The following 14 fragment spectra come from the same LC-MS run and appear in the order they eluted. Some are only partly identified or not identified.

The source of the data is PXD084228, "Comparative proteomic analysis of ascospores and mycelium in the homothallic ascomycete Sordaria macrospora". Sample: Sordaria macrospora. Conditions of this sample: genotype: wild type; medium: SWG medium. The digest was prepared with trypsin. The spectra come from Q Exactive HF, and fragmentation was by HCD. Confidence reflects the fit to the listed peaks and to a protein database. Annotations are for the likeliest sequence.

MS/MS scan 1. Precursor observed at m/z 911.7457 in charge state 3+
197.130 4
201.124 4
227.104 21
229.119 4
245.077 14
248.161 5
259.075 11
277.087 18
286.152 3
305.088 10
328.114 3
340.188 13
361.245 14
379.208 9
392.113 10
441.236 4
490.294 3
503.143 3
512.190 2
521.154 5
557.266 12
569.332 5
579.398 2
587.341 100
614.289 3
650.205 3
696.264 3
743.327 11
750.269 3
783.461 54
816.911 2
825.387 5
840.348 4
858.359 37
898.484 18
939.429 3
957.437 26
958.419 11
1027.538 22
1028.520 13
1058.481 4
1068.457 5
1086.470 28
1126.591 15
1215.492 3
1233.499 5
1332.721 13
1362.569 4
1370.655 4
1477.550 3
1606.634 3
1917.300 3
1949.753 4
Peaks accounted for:
m/z 197.130: int. PV
m/z 201.124: int. VE-CO
m/z 227.104: int. PE
m/z 229.119: int. VE
m/z 245.077: int. ED
m/z 248.161: y2
m/z 259.075: int. EM(ox)-H2O
m/z 277.087: int. EM(ox)
m/z 286.152: b2
m/z 340.188: int. PEL
m/z 361.245: y3
m/z 392.113: int. M(ox)ED
m/z 441.236: y8-NH3²⁺
m/z 490.294: y4
m/z 521.154: int. EM(ox)ED
m/z 557.266: b5
m/z 569.332: y5-H2O
m/z 587.341: y5
m/z 614.289: b6
m/z 743.327: b7
m/z 783.461: y7
m/z 840.348: b8-H2O
m/z 858.359: b8
m/z 898.484: y8
m/z 939.429: b9-H2O
m/z 957.437: b9
m/z 1027.538: y9
m/z 1058.481: a10
m/z 1068.457: b10-H2O
m/z 1086.470: b10
m/z 1126.591: y10
m/z 1215.492: b11-H2O
m/z 1233.499: b11
m/z 1362.569: b12
m/z 1370.655: y12
m/z 1477.550: b13
m/z 1606.634: b14
m/z 1949.753: b17
Suggested sequence: EREAAGEDVEM(ox)EDEVEDPVPELTK selected as M+1 [0.99]

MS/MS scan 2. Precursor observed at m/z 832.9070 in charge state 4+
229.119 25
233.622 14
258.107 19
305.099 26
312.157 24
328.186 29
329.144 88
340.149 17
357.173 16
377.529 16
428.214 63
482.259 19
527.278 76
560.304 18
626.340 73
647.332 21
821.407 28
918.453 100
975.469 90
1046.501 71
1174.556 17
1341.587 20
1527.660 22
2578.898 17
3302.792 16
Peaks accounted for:
m/z 229.119: int. EV
m/z 258.107: int. QE
m/z 328.186: int. EVV
m/z 329.144: b3
m/z 357.173: int. QEV
m/z 428.214: b4
m/z 527.278: b5
m/z 560.304: y5
m/z 626.340: b6
m/z 647.332: y6
m/z 821.407: y8
m/z 918.453: y9
m/z 975.469: y10
m/z 1046.501: y11
m/z 1174.556: y12
Suggested sequence: AQEVVVPDVSQVEGEDDKEVQAGPSSSGQEVK selected as M+2 [0.90]

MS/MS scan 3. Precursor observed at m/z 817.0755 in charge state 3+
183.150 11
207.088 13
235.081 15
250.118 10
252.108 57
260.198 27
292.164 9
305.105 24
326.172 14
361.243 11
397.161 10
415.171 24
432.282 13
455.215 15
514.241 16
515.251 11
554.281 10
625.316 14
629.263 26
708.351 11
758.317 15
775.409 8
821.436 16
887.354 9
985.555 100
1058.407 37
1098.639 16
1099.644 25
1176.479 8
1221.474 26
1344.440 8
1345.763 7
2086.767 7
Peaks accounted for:
m/z 235.081: b2-NH3
m/z 252.108: b2
m/z 260.198: y2
m/z 292.164: int. YK
m/z 326.172: int. PLD
m/z 361.243: y3
m/z 397.161: b3-H2O
m/z 415.171: b3
m/z 432.282: y4
m/z 455.215: int. PLDE
m/z 514.241: b4
m/z 554.281: int. PLDEV
m/z 625.316: int. PLDEVA
m/z 629.263: b5
m/z 758.317: b6
m/z 775.409: y7
m/z 887.354: b7
m/z 985.555: y9
m/z 1058.407: b9
m/z 1098.639: y10
m/z 1099.644: y10 iso1
m/z 1221.474: b10
Suggested sequence: HNYVDEEGNYKLPLDEVATIK selected as M+2 [0.99]

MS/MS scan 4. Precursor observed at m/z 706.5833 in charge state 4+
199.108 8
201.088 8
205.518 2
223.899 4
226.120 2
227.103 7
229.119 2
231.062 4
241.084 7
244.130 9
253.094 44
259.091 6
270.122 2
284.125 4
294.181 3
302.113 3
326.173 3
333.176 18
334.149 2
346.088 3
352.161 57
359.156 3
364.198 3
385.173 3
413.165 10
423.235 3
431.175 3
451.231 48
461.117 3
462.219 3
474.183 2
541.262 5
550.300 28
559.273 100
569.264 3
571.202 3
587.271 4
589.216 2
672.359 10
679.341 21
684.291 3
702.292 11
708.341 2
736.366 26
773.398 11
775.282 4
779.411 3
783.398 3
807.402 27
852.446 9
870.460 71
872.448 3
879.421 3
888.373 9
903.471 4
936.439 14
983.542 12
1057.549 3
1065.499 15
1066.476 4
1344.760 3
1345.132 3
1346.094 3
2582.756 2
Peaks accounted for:
m/z 199.108: int. PT
m/z 201.088: int. AE
m/z 226.120: b4²⁺
m/z 227.103: int. PE
m/z 229.119: int. VE
m/z 231.062: int. DD
m/z 241.084: int. EE-H2O
m/z 244.130: int. DK
m/z 253.094: b2
m/z 259.091: int. EE
m/z 284.125: int. PEG
m/z 302.113: int. WD
m/z 333.176: y3
m/z 334.149: b3-H2O
m/z 346.088: int. DDD
m/z 352.161: b3
m/z 359.156: int. DDK
m/z 413.165: int. PEGE
m/z 423.235: a4
m/z 451.231: b4
m/z 461.117: int. DDDD
m/z 462.219: y4
m/z 474.183: int. DDDK
m/z 541.262: y5-H2O
m/z 550.300: b5
m/z 559.273: y5
m/z 672.359: y6
m/z 679.341: b6
m/z 736.366: b7
m/z 773.398: y7
m/z 779.411: a8
m/z 807.402: b8
m/z 852.446: y8-H2O
m/z 870.460: y8
m/z 879.421: y15²⁺
m/z 936.439: b9
m/z 983.542: y9
m/z 1065.499: b10
m/z 1345.132: y24-H2O²⁺
Suggested sequence: DHVVVEGAEEWDDDDKLPTIPEGEK selected as M+1 [0.99]

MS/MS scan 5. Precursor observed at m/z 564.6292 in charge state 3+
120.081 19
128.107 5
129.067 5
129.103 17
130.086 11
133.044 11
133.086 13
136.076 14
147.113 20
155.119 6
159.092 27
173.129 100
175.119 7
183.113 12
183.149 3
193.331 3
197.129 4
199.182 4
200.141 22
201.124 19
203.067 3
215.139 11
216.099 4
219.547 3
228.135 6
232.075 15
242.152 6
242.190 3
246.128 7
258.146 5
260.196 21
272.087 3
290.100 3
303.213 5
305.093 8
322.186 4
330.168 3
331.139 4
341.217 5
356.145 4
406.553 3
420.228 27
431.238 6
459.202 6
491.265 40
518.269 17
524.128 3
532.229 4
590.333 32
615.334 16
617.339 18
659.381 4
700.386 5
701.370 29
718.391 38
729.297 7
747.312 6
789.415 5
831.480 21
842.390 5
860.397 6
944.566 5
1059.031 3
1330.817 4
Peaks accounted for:
m/z 129.067: int. GA
m/z 129.103: y1-H2O
m/z 130.086: y1-NH3
m/z 133.044: C(cam) immonium
m/z 147.113: y1
m/z 173.129: a2
m/z 183.113: b2-H2O
m/z 200.141: int. QV-CO
m/z 201.124: b2
m/z 203.067: int. SD
m/z 216.099: int. GAS
m/z 228.135: int. QV
m/z 232.075: int. AC(cam)
m/z 242.152: int. IQ
m/z 258.146: b3
m/z 260.196: y2
m/z 272.087: int. SDS-H2O
m/z 290.100: int. SDS
m/z 330.168: int. SEL
m/z 341.217: int. IQV
m/z 420.228: y3
m/z 459.202: int. QVAC(cam)
m/z 491.265: y4
m/z 590.333: y5
m/z 701.370: y6-NH3
m/z 718.391: y6
m/z 729.297: b8-H2O
m/z 747.312: b8
m/z 831.480: y7
m/z 842.390: b9-H2O
m/z 860.397: b9
m/z 944.566: y8
Suggested sequence: TVGASDSELIQVAC(cam)IK selected as M+1 [0.99]

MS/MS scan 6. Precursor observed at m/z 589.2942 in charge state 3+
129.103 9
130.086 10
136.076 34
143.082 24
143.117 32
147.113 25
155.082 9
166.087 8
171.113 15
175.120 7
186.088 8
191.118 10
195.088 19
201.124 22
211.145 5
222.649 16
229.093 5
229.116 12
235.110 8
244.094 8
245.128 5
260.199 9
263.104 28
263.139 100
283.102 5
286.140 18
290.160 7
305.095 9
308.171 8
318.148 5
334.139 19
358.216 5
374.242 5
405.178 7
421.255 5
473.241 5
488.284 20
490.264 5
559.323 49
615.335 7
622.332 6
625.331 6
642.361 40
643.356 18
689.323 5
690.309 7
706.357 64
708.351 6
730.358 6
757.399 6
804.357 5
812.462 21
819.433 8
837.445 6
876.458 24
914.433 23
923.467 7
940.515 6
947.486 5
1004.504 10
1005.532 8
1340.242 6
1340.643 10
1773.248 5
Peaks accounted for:
m/z 129.103: y1-H2O
m/z 130.086: y1-NH3
m/z 143.082: b2
m/z 147.113: y1
m/z 186.088: int. GAG
m/z 244.094: int. GDA
m/z 260.199: y2
m/z 286.140: int. DLG
m/z 318.148: int. GIM(ox)
m/z 334.139: int. AFD
m/z 374.242: y3
m/z 405.178: b4
m/z 488.284: y4
m/z 559.323: y5
m/z 642.361: y6-CH4SO
m/z 689.323: y6-NH3
m/z 690.309: b7
m/z 706.357: y6
m/z 812.462: y8-CH4SO
m/z 819.433: y7
m/z 876.458: y8
m/z 947.486: y9
Suggested sequence: AAFDLGDAGAGIM(ox)ANNLK selected as M+1 [0.99]

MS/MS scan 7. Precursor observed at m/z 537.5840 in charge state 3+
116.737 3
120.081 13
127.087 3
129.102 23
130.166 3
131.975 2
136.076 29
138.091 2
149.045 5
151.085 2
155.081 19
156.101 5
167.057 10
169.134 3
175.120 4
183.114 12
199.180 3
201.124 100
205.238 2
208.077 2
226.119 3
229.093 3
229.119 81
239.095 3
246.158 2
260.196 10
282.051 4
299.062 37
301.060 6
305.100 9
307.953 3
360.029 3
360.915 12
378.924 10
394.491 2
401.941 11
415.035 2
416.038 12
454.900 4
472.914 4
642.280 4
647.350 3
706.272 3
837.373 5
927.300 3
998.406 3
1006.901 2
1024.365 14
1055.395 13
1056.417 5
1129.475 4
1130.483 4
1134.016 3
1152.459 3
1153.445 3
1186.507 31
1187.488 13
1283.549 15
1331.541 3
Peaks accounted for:
m/z 127.087: int. PG-CO
m/z 136.076: Y immonium
m/z 155.081: int. PG
m/z 201.124: a2
m/z 229.119: b2
m/z 260.196: y2
m/z 642.280: y10²⁺
m/z 837.373: y6
m/z 1129.475: y8
m/z 1130.483: y8 iso1
m/z 1186.507: y9
m/z 1283.549: y10
Suggested sequence: VEVPGYENYYDKL and a sodium ion in place of a proton (+21.982 Da), position not fixed by the fragments [0.90]

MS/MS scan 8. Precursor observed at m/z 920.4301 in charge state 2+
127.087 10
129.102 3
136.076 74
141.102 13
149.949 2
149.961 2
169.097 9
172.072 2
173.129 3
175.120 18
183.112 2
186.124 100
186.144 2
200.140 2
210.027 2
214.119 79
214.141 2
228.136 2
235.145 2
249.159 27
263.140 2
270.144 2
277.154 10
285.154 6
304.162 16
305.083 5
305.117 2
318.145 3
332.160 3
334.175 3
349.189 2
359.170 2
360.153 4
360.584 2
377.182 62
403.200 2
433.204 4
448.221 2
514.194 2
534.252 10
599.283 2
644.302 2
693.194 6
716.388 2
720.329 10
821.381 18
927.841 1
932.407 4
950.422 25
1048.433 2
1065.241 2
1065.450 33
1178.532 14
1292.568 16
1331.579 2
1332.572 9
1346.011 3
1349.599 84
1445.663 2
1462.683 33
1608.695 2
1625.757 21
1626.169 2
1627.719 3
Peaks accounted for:
m/z 136.076: Y immonium
m/z 172.072: int. GN
m/z 175.120: y1
m/z 186.124: a2
m/z 200.140: int. NL-CO
m/z 214.119: b2
m/z 228.136: int. NL
m/z 235.145: int. VY-CO
m/z 249.159: int. YI-CO
m/z 263.140: int. VY
m/z 277.154: int. YI
m/z 285.154: int. IGN
m/z 304.162: y2
m/z 334.175: int. YIG
m/z 349.189: a3
m/z 359.170: b3-H2O
m/z 360.153: b3-NH3
m/z 377.182: b3
m/z 433.204: y3
m/z 448.221: int. YIGN
m/z 534.252: y4
m/z 644.302: b6-NH3
m/z 720.329: y5
m/z 821.381: y6
m/z 932.407: y7-H2O
m/z 950.422: y7
m/z 1048.433: y8-NH3
m/z 1065.450: y8
m/z 1178.532: y9
m/z 1292.568: y10
m/z 1331.579: y11-H2O
m/z 1332.572: y11-NH3
m/z 1349.599: y11
m/z 1445.663: y12-NH3
m/z 1462.683: y12
m/z 1625.757: y13
Suggested sequence: NVYIGNLDETWTEER selected as M+1 [0.99]

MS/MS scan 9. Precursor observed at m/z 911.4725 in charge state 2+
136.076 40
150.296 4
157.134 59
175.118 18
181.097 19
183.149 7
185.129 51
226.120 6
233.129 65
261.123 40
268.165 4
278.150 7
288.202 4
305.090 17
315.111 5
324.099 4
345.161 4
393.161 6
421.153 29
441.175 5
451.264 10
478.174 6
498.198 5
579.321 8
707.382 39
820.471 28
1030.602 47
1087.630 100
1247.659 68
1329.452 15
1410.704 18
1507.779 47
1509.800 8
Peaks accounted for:
m/z 136.076: Y immonium
m/z 157.134: a2
m/z 175.118: y1
m/z 185.129: b2
m/z 233.129: int. PY-CO
m/z 261.123: int. PY
m/z 268.165: int. GPI
m/z 288.202: y2
m/z 315.111: int. C(cam)GP
m/z 324.099: int. YC(cam)
m/z 421.153: int. PYC(cam)
m/z 451.264: y3
m/z 478.174: int. PYC(cam)G
m/z 579.321: y4
m/z 707.382: y5
m/z 820.471: y6
m/z 1030.602: y8
m/z 1087.630: y9
m/z 1247.659: y10
m/z 1410.704: y11
m/z 1507.779: y12
Suggested sequence: ALEPYC(cam)GPIIQQYIR selected as M+1 [0.99]

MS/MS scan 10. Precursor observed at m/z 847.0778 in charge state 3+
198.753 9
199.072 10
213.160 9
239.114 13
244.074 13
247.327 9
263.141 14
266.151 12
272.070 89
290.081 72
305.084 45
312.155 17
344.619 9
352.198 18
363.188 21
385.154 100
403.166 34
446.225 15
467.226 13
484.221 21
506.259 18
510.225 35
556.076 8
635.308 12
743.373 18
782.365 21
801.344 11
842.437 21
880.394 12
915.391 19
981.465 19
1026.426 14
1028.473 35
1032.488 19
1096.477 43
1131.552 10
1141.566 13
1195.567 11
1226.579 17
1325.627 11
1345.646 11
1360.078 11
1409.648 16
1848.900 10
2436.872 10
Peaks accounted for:
m/z 213.160: int. LV
m/z 239.114: int. TH
m/z 263.141: int. VY
m/z 272.070: b2-H2O
m/z 290.081: b2
m/z 312.155: y5²⁺
m/z 352.198: int. LTH
m/z 363.188: y3
m/z 385.154: b3-H2O
m/z 403.166: b3
m/z 446.225: y4-CH4SO
m/z 467.226: int. THLD
m/z 484.221: b4-H2O
m/z 510.225: y4
m/z 880.394: y7
m/z 981.465: y8
m/z 1032.488: y9-CH4SO
m/z 1096.477: y9
m/z 1131.552: y10-CH4SO
m/z 1195.567: y10
m/z 1226.579: b10-H2O
m/z 1345.646: y12-CH4SO
m/z 1409.648: y12
Suggested sequence: EC(cam)LVYLTHLDVVDTEQIM(ox)TDK selected as M+1 [0.99]

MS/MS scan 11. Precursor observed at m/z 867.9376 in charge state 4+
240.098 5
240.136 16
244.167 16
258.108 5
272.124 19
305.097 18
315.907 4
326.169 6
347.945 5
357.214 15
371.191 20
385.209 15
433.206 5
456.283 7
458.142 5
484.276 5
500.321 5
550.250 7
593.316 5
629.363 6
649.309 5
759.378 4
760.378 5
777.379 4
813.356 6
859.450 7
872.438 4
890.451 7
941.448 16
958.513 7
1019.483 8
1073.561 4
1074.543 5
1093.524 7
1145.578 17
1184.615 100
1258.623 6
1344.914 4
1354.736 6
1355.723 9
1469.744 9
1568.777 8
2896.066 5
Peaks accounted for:
m/z 240.098: int. EQ-H2O
m/z 240.136: b2-H2O
m/z 244.167: y2
m/z 258.108: int. EQ
m/z 272.124: int. VDG
m/z 326.169: int. PEV
m/z 371.191: y6-NH3²⁺
m/z 385.209: int. VDGL
m/z 433.206: int. DAFV
m/z 500.321: y4
m/z 550.250: b4
m/z 629.363: y5
m/z 649.309: b5
m/z 759.378: b6-H2O
m/z 760.378: b6-H2O iso1
m/z 777.379: b6
m/z 859.450: y7
m/z 872.438: b7-H2O
m/z 890.451: b7
m/z 941.448: b16-NH3²⁺
m/z 958.513: y8
m/z 1184.615: y10
m/z 1354.736: y12
m/z 1469.744: y13
Suggested sequence: EKYEVQLEQGYDAFVVVDGLPEVTEEQKPK selected as M+2 [0.75]; alternatively EKYEVQLEQ(deam)GYDAFVVVDGLPEVTEEQKPK selected as M+1 [0.10]
Deamidation and a 13C precursor both add about 1 Da.

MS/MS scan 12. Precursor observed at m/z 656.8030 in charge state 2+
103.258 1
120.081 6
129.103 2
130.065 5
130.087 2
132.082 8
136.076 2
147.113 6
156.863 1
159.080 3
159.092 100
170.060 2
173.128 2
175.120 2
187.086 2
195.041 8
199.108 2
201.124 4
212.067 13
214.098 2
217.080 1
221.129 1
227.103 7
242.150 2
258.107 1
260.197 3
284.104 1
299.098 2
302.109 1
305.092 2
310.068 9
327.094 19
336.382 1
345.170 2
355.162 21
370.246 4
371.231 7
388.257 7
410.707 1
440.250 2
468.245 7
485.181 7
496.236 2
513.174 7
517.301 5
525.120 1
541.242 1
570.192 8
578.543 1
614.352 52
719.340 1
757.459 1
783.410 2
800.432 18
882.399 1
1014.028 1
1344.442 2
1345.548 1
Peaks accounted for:
m/z 129.103: y1-H2O
m/z 130.087: y1-NH3
m/z 147.113: y1
m/z 159.092: W immonium
m/z 195.041: b2-NH3
m/z 199.108: int. PE-CO
m/z 212.067: b2
m/z 227.103: int. PE
m/z 242.150: int. QL
m/z 258.107: int. EQ
m/z 260.197: y2
m/z 299.098: a3
m/z 310.068: b3-NH3
m/z 327.094: b3
m/z 355.162: int. PEQ
m/z 370.246: y3-H2O
m/z 371.231: y3-NH3
m/z 388.257: y3
m/z 468.245: int. PEQL
m/z 485.181: a4
m/z 513.174: b4
m/z 517.301: y4
m/z 541.242: int. WPEQ
m/z 614.352: y5
m/z 783.410: y6-NH3
m/z 800.432: y6
Suggested sequence: N(-nh3)NDWWPEQLK [0.35]; alternatively NN(-nh3)DWWPEQLK [0.35]
Positional isomers that this scan does not fully resolve.

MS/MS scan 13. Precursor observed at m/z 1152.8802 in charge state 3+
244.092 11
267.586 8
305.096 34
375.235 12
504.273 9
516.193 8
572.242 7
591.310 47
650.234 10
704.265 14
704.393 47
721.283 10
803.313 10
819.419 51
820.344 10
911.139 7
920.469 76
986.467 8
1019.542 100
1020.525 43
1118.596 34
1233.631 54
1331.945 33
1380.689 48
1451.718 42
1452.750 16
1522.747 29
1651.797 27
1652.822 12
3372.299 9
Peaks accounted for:
m/z 244.092: b2
m/z 375.235: y3
m/z 504.273: y4
m/z 591.310: y5
m/z 650.234: b5
m/z 704.265: b6-NH3
m/z 704.393: y6
m/z 721.283: b6
m/z 803.313: b7-NH3
m/z 819.419: y7
m/z 820.344: b7
m/z 920.469: y8
m/z 1019.542: y9
m/z 1118.596: y10
m/z 1233.631: y11
m/z 1380.689: y12
m/z 1451.718: y13
m/z 1522.747: y14
m/z 1651.797: y15
Suggested sequence: ENYNEAVQAGLVEDDGVEAAFDVVTDISESIR selected as M+2 [0.95]

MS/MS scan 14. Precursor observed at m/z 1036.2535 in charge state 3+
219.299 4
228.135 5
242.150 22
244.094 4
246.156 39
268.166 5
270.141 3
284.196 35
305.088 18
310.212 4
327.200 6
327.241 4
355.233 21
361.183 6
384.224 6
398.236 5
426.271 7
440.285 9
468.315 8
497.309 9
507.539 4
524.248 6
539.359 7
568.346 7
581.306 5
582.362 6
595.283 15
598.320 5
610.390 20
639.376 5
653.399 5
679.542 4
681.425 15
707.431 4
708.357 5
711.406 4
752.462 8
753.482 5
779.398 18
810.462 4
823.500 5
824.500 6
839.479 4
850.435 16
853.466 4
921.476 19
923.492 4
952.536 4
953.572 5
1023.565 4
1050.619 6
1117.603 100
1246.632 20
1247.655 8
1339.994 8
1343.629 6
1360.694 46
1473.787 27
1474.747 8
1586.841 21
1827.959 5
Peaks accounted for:
m/z 228.135: int. NL
m/z 242.150: int. LQ
m/z 244.094: int. NE
m/z 246.156: y2
m/z 268.166: int. PVA
m/z 284.196: b3
m/z 327.200: int. LAAA
m/z 355.233: int. LQL
m/z 361.183: y3
m/z 468.315: b5
m/z 524.248: y4
m/z 539.359: b6
m/z 595.283: y5
m/z 610.390: b7
m/z 681.425: b8
m/z 708.357: y6
m/z 752.462: b9
m/z 779.398: y7
m/z 823.500: b10
m/z 824.500: b10 iso1
m/z 850.435: y8
m/z 921.476: y9
m/z 1050.619: b12
m/z 1117.603: y11
m/z 1246.632: y12
m/z 1360.694: y13
m/z 1473.787: y14
m/z 1586.841: y15
Suggested sequence: VALLAAAAAANLEVLQLINEPVAAALAYDAR selected as M+1 [0.95]